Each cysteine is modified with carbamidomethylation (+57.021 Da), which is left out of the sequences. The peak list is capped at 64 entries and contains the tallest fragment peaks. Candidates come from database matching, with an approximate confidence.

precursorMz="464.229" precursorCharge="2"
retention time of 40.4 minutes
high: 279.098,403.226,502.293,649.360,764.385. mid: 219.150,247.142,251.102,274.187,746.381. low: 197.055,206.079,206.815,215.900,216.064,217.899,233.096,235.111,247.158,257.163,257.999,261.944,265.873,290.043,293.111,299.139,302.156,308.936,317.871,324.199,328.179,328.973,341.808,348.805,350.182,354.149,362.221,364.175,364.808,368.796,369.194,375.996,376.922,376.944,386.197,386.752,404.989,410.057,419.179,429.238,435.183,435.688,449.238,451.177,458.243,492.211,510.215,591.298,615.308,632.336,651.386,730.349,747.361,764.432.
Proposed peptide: YDFVEVR
Confidence: very high
Close rivals: nothing close
Modified residues: none; Monoisotopic mass: 926.4498 Da; Intensity explained: 73%; Measured neutral mass: 926.443 Da
Annotation: 274.187 = y2, 403.226 = y3, 502.293 = y4, 649.360 = y5, 764.385 = y6, 279.098 = b2, 386.197 = y3-NH3, 632.336 = y5-NH3, 746.381 = y6-H2O, 747.361 = y6-NH3, 251.102 = a2, 247.142 = internal FV

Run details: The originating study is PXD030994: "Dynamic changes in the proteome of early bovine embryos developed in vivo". Sample from Bos taurus. Protein digestion was performed with trypsin. The instrument used was timsTOF Pro.